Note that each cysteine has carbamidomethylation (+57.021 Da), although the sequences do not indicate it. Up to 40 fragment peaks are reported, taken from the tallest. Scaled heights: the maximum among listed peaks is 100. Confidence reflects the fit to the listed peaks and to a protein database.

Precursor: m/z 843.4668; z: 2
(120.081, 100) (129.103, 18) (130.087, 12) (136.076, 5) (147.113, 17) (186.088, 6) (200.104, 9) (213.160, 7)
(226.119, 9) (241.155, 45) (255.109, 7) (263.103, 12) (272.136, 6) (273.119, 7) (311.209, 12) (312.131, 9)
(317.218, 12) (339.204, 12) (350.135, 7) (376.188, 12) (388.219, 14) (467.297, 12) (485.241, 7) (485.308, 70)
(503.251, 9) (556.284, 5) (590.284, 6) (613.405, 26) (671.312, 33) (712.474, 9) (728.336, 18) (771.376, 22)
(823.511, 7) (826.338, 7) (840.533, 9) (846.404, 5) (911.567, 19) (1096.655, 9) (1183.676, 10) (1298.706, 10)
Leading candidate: (+27.99)-VLFDSGQAQVKPAGLK (good, 85%) / something else (speculative, 15%)
PTMs: formylation on the N-terminus; Molecular formula: C76H124N20O23; Calculated mass: 1684.9148 Da; Error: +2.5 ppm; Share of listed intensity explained: 80%; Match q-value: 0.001; Order not fixed by the main ion series: V1-L2, G6-Q7, P12-A13, G14-L15
Peaks accounted for:
(120.081, 100) [imm. F] (129.103, 18) [y1-H2O] (130.087, 12) [y1-NH3] (136.076, 5) [?] (147.113, 17) [y1] (186.088, 6) [int(GQ)] (200.104, 9) [int(QA)] (213.160, 7) [a2]
(226.119, 9) [int(PAG)] (241.155, 45) [b2] (255.109, 7) [int(SGQ-H2O)] (263.103, 12) [int(FD)] (272.136, 6) [?] (273.119, 7) [int(SGQ)] (311.209, 12) [?] (312.131, 9) [?]
(317.218, 12) [y3] (339.204, 12) [int(PAGL)] (350.135, 7) [int(FDS)] (376.188, 12) [int(LFD)] (388.219, 14) [b3] (467.297, 12) [?] (485.241, 7) [b4-H2O] (485.308, 70) [y5]
(503.251, 9) [b4] (556.284, 5) [?] (590.284, 6) [b5] (613.405, 26) [y6] (671.312, 33) [?] (712.474, 9) [y7] (728.336, 18) [?] (771.376, 22) [?]
(823.511, 7) [y8-NH3] (826.338, 7) [?] (840.533, 9) [y8] (846.404, 5) [b8] (911.567, 19) [y9] (1096.655, 9) [y11] (1183.676, 10) [y12] (1298.706, 10) [y13]

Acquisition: Sample organism: Nitrospira moscoviensis. Conditions of this sample: strain: M-1; genome: NZ_CP011801.1; material: cells; medium: NOB mineral salts medium with nitrite; setting: membrane bioreactor, steady state; extract: membrane protein fraction (DDM solubilised). Proteins were subjected to digestion with trypsin. Acquisition instrument: Q Exactive.